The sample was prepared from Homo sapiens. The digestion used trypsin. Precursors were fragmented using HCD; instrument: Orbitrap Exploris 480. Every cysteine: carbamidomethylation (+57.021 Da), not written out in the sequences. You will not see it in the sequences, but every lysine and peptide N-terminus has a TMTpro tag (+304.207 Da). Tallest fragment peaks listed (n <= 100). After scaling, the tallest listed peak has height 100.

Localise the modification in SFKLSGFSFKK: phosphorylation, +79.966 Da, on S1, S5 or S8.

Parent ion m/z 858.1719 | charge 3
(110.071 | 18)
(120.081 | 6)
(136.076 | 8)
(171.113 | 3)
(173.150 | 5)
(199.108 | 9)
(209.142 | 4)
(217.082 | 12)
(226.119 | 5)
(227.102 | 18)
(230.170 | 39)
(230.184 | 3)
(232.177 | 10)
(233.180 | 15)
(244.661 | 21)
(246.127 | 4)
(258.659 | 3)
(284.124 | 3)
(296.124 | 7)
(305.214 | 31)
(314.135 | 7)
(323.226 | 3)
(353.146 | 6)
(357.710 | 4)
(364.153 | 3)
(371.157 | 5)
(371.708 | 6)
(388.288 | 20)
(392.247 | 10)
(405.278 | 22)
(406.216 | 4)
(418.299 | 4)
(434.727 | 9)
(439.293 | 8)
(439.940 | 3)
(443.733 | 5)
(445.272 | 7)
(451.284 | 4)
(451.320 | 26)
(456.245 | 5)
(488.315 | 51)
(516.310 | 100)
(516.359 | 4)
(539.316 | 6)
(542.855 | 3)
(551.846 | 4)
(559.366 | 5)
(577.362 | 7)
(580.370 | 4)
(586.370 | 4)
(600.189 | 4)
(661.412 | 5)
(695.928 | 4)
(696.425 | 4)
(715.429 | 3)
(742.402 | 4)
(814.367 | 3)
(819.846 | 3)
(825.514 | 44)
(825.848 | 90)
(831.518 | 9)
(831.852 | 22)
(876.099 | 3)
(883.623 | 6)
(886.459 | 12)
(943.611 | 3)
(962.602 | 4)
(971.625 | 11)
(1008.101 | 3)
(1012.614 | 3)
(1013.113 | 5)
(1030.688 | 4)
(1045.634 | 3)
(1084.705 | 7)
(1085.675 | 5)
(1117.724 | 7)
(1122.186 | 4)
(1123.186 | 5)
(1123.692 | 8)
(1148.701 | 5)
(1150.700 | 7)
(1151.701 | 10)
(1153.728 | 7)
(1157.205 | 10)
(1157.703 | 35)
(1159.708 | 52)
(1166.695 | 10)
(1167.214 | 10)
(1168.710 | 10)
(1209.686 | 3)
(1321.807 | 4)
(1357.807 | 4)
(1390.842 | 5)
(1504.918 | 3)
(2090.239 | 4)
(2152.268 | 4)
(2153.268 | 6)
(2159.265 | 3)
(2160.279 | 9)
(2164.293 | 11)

On the basis of y4++ at 559.366, y6++ at 661.412 and y4 at 1117.724, the site that fits is S5, not S8. Ion(s) b1 at 392.247, b3 at 971.625 and b4 at 1084.705: match for S5, no match for S1. SFKLS(ph)GFSFKK, with S5 as the site.

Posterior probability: 99%
Labelled peaks:
m/z 120.081: imm F
m/z 305.214: intact tag
m/z 392.247: b1
m/z 451.320: y1
m/z 539.316: b2
m/z 542.855: b4++
m/z 559.366: y4++
m/z 577.362: b5-H3PO4++
m/z 661.412: y6++
m/z 695.928: y7-H3PO4++
m/z 696.425: y7-H3PO4++ isotope
m/z 825.514: prec-H3PO4+++
m/z 825.848: prec-H3PO4+++ isotope
m/z 883.623: y2
m/z 971.625: b3
m/z 1012.614: b10-H3PO4++
m/z 1013.113: b10-H3PO4++ isotope
m/z 1030.688: y3
m/z 1084.705: b4
m/z 1117.724: y4
m/z 1153.728: b5-H3PO4
m/z 1321.807: y6
m/z 1357.807: b7-H3PO4
m/z 1390.842: y7-H3PO4